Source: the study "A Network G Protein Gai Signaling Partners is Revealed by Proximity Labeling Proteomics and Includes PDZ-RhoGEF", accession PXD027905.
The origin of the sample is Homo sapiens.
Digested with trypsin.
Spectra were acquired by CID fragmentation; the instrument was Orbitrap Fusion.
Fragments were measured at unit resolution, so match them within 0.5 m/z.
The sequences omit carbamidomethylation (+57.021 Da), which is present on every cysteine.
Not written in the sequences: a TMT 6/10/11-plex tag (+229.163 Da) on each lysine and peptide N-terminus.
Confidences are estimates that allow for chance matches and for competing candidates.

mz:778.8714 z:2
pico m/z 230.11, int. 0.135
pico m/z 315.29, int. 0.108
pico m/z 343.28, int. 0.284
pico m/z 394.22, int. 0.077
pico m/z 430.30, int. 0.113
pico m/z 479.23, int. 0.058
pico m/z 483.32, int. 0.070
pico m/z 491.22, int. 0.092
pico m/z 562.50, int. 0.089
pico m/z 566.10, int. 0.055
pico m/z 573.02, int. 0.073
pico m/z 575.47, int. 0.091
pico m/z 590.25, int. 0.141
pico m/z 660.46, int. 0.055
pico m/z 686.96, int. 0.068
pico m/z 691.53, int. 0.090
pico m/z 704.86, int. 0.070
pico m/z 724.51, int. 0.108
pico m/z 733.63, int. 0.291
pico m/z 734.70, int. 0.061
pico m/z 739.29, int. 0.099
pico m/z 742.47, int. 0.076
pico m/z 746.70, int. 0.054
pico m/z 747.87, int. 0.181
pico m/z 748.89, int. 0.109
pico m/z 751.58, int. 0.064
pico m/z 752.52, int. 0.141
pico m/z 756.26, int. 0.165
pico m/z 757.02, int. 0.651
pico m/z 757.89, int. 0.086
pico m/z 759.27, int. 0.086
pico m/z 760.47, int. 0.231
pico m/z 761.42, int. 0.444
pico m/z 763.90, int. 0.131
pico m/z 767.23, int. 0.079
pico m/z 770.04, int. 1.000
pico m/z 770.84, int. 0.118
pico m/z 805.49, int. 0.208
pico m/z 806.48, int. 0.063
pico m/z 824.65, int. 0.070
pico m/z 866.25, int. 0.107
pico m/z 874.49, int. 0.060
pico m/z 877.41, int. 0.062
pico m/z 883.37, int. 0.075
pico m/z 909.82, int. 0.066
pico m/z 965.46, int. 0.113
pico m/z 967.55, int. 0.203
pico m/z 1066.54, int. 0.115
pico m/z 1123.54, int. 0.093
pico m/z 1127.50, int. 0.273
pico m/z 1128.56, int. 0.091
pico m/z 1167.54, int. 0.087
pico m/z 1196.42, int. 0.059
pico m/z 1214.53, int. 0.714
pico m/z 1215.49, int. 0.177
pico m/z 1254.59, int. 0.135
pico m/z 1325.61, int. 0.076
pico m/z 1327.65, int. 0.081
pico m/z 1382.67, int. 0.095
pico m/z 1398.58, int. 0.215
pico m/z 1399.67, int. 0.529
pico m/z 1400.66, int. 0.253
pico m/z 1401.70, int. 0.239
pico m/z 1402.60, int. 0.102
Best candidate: LSCTNCTTSAGR - 99%
Modified residues: only the fixed ones
Calculated monoisotopic mass: 1555.7286 Da
Precursor mass error: -0.2 ppm
Neutral mass: 1555.728 Da
What each peak is: 770.04: prec-H2O++, 1214.53: y11, 343.28: b1, 1127.50: y10, 805.49: b5, 967.55: y9, 1215.49: y11 isotope, 752.52: y7, 590.25: b3, 1254.59: b9, 1066.54: b7, 430.30: b2, 965.46: b6, 315.29: a1, 1382.67: b11, 491.22: y5, 1128.56: y10 isotope, 691.53: b4, 562.50: a3, 1167.54: b8, 1325.61: b10, 806.48: b5 isotope, 1196.42: y11-H2O